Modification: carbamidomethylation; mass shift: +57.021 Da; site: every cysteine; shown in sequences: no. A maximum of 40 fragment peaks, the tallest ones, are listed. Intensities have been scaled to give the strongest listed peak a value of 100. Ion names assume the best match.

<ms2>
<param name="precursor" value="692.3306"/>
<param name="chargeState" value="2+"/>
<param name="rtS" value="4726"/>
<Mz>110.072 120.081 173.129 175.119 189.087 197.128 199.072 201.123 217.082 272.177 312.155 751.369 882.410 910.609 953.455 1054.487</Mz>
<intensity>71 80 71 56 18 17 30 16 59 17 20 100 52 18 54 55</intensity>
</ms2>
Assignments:
m/z 175.119: y1
m/z 189.087: a2
m/z 199.072: b2-H2O
m/z 217.082: b2
m/z 312.155: b3-H2O
m/z 751.369: y7
m/z 882.410: y8
m/z 953.455: y9
m/z 1054.487: y10
Assignment: DTLTAMGGYLGER
Conf.: confident
Mods: none
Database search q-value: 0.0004
Neutral mass: 1382.647 Da

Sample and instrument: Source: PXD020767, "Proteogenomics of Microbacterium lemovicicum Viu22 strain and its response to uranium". The sample originates from Microbacterium sp. LEw-1055. Experimental condition: strain: Viu22. Enzyme used for proteolysis: trypsin. For these measurements the instrument was Q Exactive HF.